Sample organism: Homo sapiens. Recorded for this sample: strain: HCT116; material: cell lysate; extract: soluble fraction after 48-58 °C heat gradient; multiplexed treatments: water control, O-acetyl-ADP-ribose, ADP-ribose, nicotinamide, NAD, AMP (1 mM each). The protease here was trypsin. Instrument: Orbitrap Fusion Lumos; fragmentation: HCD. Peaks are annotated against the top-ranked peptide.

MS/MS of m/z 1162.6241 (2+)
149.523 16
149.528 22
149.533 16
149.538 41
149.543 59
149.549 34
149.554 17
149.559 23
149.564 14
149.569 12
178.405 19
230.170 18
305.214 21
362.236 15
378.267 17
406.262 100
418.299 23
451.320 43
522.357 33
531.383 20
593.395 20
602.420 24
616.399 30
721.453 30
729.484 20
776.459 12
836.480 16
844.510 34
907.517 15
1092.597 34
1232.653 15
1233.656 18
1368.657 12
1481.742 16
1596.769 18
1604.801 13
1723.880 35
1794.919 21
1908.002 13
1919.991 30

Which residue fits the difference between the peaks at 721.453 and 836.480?
That is a gap of 115.027, so it matches aspartate (D) (residue mass 115.027).

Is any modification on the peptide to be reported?
Yes, report a TMTpro tag on the N-terminus, carbamidomethylation on C7 and a TMTpro tag on K16.

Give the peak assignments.
451.320 -> y1 +K[+304.2071] | 522.357 -> y2 +A | 593.395 -> y3 +A | 721.453 -> y4 +Q | 836.480 -> y5 +D | 907.517 -> y6 +A | 1092.597 -> y8 +GQ | 406.262 -> b1 +[+304.2071]-T | 616.399 -> b3 +PL | 729.484 -> b4 +I | 844.510 -> b5 +D | 1232.653 -> b8 +LC[+57.0215]D | 378.267 -> a1 | 305.214 -> intact tag | 1233.656 -> b8 isotope

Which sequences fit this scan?
[+304.2071]-TPLIDLC[+57.0215]DGQADQAAK[+304.2071]
Assignment confidence: confident
Other candidates: none

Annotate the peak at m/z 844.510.
m/z 844.510 = b5; the first 5 residues (TPLID), charge 1+.

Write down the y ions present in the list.
y1, y2, y3, y4, y5, y6 and y8.